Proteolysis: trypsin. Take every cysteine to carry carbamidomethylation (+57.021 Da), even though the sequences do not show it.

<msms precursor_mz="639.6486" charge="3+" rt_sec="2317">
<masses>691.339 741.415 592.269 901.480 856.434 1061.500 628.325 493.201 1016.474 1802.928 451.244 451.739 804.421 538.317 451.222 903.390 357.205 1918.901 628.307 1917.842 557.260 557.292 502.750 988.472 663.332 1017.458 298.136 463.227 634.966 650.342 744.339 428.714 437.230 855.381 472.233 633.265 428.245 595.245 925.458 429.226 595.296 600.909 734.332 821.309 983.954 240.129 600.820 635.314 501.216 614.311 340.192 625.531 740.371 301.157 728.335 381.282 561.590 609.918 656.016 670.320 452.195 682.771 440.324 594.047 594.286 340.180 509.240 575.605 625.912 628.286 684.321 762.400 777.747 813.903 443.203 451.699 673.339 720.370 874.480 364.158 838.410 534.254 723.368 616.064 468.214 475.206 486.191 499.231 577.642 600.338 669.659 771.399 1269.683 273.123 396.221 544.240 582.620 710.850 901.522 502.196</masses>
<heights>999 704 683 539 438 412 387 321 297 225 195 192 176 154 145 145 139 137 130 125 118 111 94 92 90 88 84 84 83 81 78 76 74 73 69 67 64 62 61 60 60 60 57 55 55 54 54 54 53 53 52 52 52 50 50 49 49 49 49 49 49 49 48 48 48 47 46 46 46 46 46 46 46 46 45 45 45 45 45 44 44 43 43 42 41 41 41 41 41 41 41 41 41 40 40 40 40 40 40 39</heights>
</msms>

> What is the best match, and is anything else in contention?
  KEVAEAIDCPLVVEGCK (99%)

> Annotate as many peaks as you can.
240.129 = b2-H2O, 340.192 = b3-NH3, 357.205 = b3, 364.158 = y3, 428.245 = b4, 428.714 = b8(2+), 451.244 = y8(2+), 493.201 = y4, 538.317 = internal-PLVVE, 557.260 = b10(2+), 557.292 = b5, 592.269 = y5, 628.325 = b6, 663.332 = b12(2+), 673.339 = y6-H2O, 691.339 = y6, 741.415 = b7, 804.421 = y7, 838.410 = b8-H2O, 856.434 = b8, 901.480 = y8, 988.472 = a9, 1016.474 = b9, 1061.500 = y9

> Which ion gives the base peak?
m/z 691.339 is labelled y6, which refers to the last 6 residues (VVEGCK), charge 1+.

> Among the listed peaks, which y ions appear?
y3, y4, y5, y6, y7, y8 and y9.

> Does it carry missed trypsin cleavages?
The count is 1, after K1.

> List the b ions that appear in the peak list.
b3, b4, b5, b6, b7, b8, b9, b10 and b12.